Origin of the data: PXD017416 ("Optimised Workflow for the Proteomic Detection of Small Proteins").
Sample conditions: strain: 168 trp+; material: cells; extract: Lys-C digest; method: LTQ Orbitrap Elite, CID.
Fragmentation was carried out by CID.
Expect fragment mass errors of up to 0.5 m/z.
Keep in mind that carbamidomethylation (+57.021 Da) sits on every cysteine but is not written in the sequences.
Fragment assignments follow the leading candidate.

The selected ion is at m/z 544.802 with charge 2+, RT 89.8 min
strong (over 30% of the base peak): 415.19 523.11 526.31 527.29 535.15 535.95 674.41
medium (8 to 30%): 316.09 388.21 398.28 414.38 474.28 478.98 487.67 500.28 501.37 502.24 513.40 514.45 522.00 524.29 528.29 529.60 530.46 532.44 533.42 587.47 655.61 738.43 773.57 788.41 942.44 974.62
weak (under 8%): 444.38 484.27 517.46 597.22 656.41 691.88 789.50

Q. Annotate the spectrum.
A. 316.09 (b3) | 398.28 (b4-NH3) | 415.19 (b4) | 444.38 (y8++) | 474.28 (y4) | 484.27 (b5-H2O) | 535.95 (parent-H2O++) | 587.47 (y5) | 597.22 (b6-H2O) | 674.41 (y6) | 773.57 (y7) | 942.44 (b9) | 974.62 (y9)

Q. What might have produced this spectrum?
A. (+43.01)-ASNVSIDLVK, high, 85% / something unlisted, very low, 15%